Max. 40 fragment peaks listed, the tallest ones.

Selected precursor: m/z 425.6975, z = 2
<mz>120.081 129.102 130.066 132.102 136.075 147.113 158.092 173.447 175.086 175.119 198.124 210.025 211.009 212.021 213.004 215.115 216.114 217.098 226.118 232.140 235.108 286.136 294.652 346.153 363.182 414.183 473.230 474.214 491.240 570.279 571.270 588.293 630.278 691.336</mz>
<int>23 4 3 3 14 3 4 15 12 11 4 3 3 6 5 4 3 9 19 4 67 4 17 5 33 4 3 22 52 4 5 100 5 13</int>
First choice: DFPQMGR
Confidence: firm
Alternative assignments: -
Order not shown by the fragments: D1-F2
Assignments:
mz,ion
175.119,y1+
232.140,y2+
363.182,y3+
491.240,y4+
588.293,y5+
294.652,y5++
158.092,y1-NH3+
215.115,y2-NH3+
346.153,y3-NH3+
473.230,y4-H2O+
474.214,y4-NH3+
571.270,y5-NH3+
286.136,y5-NH3++
235.108,a2+
198.124,int. PQ-CO
226.118,int. PQ
414.183,int. PQMG
120.081,immonium F

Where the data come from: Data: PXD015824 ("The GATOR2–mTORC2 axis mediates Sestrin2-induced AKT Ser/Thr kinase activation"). The material is from Homo sapiens. Sample conditions: strain: HepG2; material: cell lysate; extract: anti-Flag pull-down; time: 24 h after adenovirus. The digestion used trypsin. Acquisition: HCD on Orbitrap Fusion.